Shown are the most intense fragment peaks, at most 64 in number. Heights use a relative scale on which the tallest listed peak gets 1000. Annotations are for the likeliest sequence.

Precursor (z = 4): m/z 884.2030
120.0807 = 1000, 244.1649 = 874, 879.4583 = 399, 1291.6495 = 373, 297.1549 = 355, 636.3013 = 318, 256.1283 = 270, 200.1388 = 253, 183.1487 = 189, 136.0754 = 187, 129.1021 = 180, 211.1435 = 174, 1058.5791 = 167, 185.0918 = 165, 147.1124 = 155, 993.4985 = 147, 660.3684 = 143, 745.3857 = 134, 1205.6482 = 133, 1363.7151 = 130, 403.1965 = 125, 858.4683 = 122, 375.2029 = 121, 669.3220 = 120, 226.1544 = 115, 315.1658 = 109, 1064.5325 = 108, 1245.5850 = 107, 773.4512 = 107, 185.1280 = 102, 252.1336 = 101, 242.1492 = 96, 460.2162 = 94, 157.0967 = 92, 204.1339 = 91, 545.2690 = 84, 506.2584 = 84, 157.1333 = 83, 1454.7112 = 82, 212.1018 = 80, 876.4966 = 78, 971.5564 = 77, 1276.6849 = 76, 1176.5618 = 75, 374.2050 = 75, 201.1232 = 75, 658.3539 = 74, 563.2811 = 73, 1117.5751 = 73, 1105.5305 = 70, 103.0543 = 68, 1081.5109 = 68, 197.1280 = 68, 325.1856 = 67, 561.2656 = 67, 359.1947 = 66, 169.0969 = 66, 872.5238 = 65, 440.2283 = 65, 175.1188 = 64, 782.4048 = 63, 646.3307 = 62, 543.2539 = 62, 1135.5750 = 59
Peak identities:
F immonium: 120.08
y2: 244.16
y7: 879.46
internal PLYFD: 636.30
internal LP-CO: 183.15
Y immonium: 136.08
y1-H2O: 129.10
internal LP: 211.14
y1: 147.11
y8: 993.50
b8-H2O: 745.39
b9-H2O: 858.47
y5: 669.32
y2-H2O: 226.15
y9: 1064.53
b2: 185.13
b3: 242.15
b6-H2O: 545.27
y4: 506.26
a2: 157.13
internal NP: 212.10
b10-H2O: 971.56
internal PLY: 374.21
internal LS: 201.12
b7-H2O: 658.35
b6: 563.28
internal PV: 197.13
b4-H2O: 325.19
y3: 359.19
y7²⁺: 440.23
y6: 782.40
y10: 1135.58
Rank 1: LAGTGYLSILPVDQGIEHSAAASFAANPLYFDPK
P(correct): 0.90
Modifications: none | Molecular formula: C163H245N39O49 | Precursor mass error: -1.4 ppm | Explained intensity: 58% | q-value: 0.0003 | Measured neutral mass: 3532.783 Da

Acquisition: The enzyme used for digestion was trypsin. Precursors were fragmented using HCD; instrument: Q Exactive HF.